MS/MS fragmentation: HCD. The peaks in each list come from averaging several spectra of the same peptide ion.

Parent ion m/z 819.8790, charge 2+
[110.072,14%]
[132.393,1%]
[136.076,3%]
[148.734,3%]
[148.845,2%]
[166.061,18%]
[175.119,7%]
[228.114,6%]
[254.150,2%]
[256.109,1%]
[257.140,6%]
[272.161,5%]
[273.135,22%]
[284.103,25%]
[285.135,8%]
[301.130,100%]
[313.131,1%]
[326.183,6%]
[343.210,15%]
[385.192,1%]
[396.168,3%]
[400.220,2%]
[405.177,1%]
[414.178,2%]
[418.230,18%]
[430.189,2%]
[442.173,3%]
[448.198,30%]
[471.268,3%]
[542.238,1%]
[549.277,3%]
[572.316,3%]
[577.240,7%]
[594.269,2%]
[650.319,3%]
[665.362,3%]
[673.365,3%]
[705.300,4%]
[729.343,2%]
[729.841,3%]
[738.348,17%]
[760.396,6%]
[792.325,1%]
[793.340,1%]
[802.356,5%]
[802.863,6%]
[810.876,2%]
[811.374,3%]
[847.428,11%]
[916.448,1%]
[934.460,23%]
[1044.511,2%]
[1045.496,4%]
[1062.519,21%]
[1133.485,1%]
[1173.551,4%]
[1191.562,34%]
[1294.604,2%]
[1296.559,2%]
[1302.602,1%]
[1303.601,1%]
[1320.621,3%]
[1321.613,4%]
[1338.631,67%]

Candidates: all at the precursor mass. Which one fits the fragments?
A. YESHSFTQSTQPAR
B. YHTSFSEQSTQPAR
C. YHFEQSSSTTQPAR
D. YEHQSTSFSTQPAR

C fits best. For the b and y ions, the match counts are 6 for A, 9 for B, 18 for C and 7 for D.

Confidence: very strong, 99%
Identified fragments: b_2 = 301.130, y_12 = 1338.631, y_11 = 1191.562, b_3 = 448.198, y_9 = 934.460, a_2 = 273.135, y_10 = 1062.519, y_13++ = 738.348, y_3 = 343.210, imm(H) = 110.072, y_8 = 847.428, HF internal = 285.135, y_1 = 175.119, b_4 = 577.240, y_7 = 760.396, y_3-NH3 = 326.183, HF-CO internal = 257.140, y_12-NH3 = 1321.613, y_10-NH3 = 1045.496, b_5 = 705.300, y_11-H2O = 1173.551, y_6 = 673.365, parent-NH3++ = 811.374, y_5 = 572.316, y_12-H2O = 1320.621, HFE-H2O internal = 396.168, imm(Y) = 136.076, y_4 = 471.268, y_13-NH3++ = 729.841, b_3-H2O = 430.189, parent-H2O++ = 810.876, HFE internal = 414.178, y_13-H2O++ = 729.343, y_10-H2O = 1044.511, b_11 = 1296.559, b_6 = 792.325, FEQ internal = 405.177, HFEQ internal = 542.238, y_9-H2O = 916.448, b_6 isotope = 793.340